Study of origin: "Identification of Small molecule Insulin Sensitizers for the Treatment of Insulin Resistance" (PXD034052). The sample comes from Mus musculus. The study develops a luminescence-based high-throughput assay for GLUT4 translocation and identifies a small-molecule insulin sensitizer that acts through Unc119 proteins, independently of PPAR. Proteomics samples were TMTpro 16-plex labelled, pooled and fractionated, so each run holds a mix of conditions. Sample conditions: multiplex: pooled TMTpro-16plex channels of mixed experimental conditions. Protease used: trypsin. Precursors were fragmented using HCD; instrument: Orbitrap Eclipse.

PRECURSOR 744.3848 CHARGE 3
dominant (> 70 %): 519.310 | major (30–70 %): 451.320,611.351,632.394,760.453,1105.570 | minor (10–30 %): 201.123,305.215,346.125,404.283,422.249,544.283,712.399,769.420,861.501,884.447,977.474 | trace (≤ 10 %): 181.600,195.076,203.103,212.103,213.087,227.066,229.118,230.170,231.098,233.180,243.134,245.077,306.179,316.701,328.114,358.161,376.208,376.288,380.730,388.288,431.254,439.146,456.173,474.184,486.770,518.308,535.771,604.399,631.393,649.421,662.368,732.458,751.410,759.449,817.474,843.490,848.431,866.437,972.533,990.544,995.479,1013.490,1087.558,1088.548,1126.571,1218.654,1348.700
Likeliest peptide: [TMTpro]-VDIQTEDLEDGTC[Carbamidomethyl]K[TMTpro] [firm, 99%]
Mods: a TMTpro tag on the N-terminus, carbamidomethylation on C13 and a TMTpro tag on K14 | Elemental formula: C81[13C]14H157N19[15N]4O35S | Precursor error: +1.9 ppm | Explained intensity: 85% | Source protein: Filamin-B (Flnb, Q80X90) | Protein positions: 2045-2058 | Protein's organism: Mus musculus | Neutral mass: 2230.133 Da
Ion assignments: [(519.310, "b2"), (760.453, "b4"), (632.394, "b3"), (611.351, "y2"), (451.320, "y1"), (1105.570, "b7"), (884.447, "y5"), (769.420, "y4"), (346.125, "internal TED"), (404.283, "b1"), (201.123, "internal DI-CO"), (712.399, "y3"), (305.215, "intact tag"), (861.501, "b5"), (1013.490, "y6"), (995.479, "y6-H2O"), (245.077, "internal ED"), (990.544, "b6"), (306.179, "y2^2+"), (843.490, "b5-H2O"), (231.098, "internal TE"), (866.437, "y5-H2O"), (751.410, "y4-H2O"), (604.399, "a3"), (732.458, "a4"), (229.118, "internal DI"), (376.288, "a1"), (203.103, "internal TE-CO"), (227.066, "internal ED-H2O"), (376.208, "y4-H2O^2+"), (358.161, "internal EDL"), (213.087, "internal TE-H2O"), (1218.654, "b8"), (1088.548, "b7-NH3"), (243.134, "internal LE"), (1087.558, "b7-H2O"), (328.114, "internal TED-H2O"), (972.533, "b6-H2O"), (474.184, "internal QTED"), (1126.571, "y7")]